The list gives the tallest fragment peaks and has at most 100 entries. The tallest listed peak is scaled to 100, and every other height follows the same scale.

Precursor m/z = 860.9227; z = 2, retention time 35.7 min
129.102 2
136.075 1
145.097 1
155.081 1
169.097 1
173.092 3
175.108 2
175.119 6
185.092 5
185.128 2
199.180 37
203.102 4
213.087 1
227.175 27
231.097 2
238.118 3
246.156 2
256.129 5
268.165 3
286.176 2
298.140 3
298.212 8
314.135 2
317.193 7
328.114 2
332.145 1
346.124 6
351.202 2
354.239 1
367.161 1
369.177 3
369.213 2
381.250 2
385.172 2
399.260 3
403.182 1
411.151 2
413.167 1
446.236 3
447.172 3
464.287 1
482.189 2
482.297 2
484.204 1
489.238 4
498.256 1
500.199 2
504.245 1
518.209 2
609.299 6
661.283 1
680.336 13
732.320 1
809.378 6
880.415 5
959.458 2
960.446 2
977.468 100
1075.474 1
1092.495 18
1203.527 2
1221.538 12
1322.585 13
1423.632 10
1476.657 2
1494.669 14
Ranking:
  IIATTEDPAEAYEAAR - high
Mods: none; Formula: C74H117N19O28; Theoretical neutral mass: 1719.8315 Da; Error: -0.4 ppm; Intensity explained: 92%; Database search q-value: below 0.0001; Neutral mass: 1719.831 Da; Order not fixed by the main ion series: none
Labelled peaks: 136.075: immonium Y, 145.097: int. AT-CO, 155.081: int. AT-H2O, 169.097: int. PA, 173.092: int. AT, 175.108: int. TT-CO, 175.119: y1, 185.092: int. DP-CO, 185.128: int. IA, 199.180: a2, 203.102: int. TT, 213.087: int. DP, 227.175: b2, 231.097: int. TE, 246.156: y2, 268.165: int. IAT-H2O, 286.176: int. IAT, 298.140: int. PAE, 298.212: b3, 314.135: int. TTE-H2O, 317.193: y3, 328.114: int. TED-H2O, 332.145: int. TTE, 346.124: int. TED, 369.177: int. PAEA, 381.250: b4-H2O, 399.260: b4, 403.182: int. ATTE, 413.167: int. EDPA, 446.236: y4, 447.172: int. TTED, 482.297: b5-H2O, 489.238: y9++, 609.299: y5, 661.283: int. PAEAYE, 680.336: y6, 809.378: y7, 880.415: y8, 959.458: y9-H2O, 960.446: y9-NH3, 977.468: y9, 1075.474: y10-NH3, 1092.495: y10, 1203.527: y11-H2O, 1221.538: y11, 1322.585: y12, 1423.632: y13, 1476.657: y14-H2O, 1494.669: y14

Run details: The sample was sourced from Prevotella intermedia ATCC 25611 = DSM 20706. Conditions of this sample: strain: ATCC 25611; medium: brain-heart infusion and tryptic soy broth with hemin, vitamin K and cysteine; time: 24 h growth. Proteolytic enzyme: trypsin. The instrument in this experiment was Orbitrap Fusion Lumos.